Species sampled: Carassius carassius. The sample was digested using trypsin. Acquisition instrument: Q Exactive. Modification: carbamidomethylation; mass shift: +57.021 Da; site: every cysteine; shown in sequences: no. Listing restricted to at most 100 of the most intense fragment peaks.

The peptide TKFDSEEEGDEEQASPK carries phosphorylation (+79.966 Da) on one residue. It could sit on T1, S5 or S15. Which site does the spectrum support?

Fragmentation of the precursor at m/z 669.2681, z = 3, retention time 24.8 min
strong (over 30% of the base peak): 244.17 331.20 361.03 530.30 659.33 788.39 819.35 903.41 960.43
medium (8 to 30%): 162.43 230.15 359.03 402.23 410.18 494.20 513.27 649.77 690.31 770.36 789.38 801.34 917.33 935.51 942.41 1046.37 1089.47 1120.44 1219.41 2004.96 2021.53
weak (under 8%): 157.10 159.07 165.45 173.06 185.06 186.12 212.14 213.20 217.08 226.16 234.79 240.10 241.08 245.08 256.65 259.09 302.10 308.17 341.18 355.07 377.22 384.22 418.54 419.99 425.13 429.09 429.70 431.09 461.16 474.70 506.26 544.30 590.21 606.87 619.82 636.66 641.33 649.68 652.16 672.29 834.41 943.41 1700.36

So it is S5: TKFDS(ph)EEEGDEEQASPK. A fit to b2 at 230.15 and b3 at 377.22 is obtained with S5 and not with T1. It is S5, and not S15, that fits y3 at 331.20, y6 at 659.33 and y9 at 960.43.

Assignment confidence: confident
Peak annotations: 960.43: y9 | 244.17: y2 | 659.33: y6 | 331.20: y3 | 819.35: b7-H3PO4 | 530.30: y5 | 788.39: y7 | 903.41: y8 | 402.23: y4 | 690.31: b6-H3PO4 | 942.41: y9-H2O | 513.27: y5-NH3 | 230.15: b2 | 1120.44: b10-H3PO4 | 770.36: y7-H2O | 917.33: b7 | 410.18: b7-H3PO4²⁺ | 1089.47: y10 | 1046.37: b8 | 226.16: y2-H2O | 245.08: internal DE | 641.33: y6-H2O | 173.06: internal GD | 943.41: y9-NH3 | 384.22: y4-H2O | 474.70: b8-H3PO4²⁺ | 377.22: b3 | 259.09: internal EE | 302.10: internal EGD | 256.65: y5-H2O²⁺ | 241.08: internal EE-H2O | 157.10: y3-H2O²⁺ | 212.14: b2-H2O | 217.08: internal DE-CO | 159.07: internal AS